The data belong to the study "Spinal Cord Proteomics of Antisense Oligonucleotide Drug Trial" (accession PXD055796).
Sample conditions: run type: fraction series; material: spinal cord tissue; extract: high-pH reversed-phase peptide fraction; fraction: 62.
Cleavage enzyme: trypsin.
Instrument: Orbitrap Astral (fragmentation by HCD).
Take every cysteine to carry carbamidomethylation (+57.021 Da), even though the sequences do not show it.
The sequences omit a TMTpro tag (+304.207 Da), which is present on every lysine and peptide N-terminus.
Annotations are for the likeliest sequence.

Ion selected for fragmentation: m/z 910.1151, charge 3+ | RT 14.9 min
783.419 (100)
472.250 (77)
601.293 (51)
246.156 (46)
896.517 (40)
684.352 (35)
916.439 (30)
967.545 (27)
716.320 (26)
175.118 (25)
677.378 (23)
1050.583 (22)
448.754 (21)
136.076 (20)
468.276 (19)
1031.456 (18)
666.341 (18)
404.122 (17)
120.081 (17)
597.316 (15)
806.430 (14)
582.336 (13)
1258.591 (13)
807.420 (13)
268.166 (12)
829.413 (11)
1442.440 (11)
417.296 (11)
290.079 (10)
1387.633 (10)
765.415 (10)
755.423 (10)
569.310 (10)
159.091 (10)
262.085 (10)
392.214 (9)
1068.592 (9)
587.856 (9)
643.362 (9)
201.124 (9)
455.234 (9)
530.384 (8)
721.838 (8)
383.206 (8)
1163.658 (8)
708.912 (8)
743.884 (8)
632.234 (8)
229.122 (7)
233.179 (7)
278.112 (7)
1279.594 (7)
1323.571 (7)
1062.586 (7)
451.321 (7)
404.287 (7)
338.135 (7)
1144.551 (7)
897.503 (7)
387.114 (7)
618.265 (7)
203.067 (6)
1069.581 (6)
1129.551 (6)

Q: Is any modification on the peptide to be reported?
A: No, none to report.

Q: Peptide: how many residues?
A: The peptide is 21 residues long.

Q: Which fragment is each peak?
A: y1 175.12; y2 246.16; y4 472.25; y5 601.29; y6 716.32; y7 829.41; y8 916.44; y9 1031.46; y10 1144.55; y11 1258.59; y12 1387.63; b1 468.28; b2 597.32; b3 684.35; b4 783.42; b5 896.52; b6 967.55; b7 1068.59; b3-H2O 666.34; b4-H2O 765.42; b7-H2O 1050.58; b8-H2O 1163.66; a4 755.42; internal-SL 201.12; internal-DS 203.07; internal-CE-CO 262.09; internal-CE 290.08; internal-CEN 404.12; Y immonium 136.08

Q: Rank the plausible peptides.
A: YESVIATLCENLDSLDEPEAR - confident

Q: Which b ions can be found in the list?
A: b1, b2, b3, b4, b5, b6 and b7.

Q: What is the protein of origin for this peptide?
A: AP-1 complex subunit beta-1 (AP1B1, Q10567), residues 425 to 445.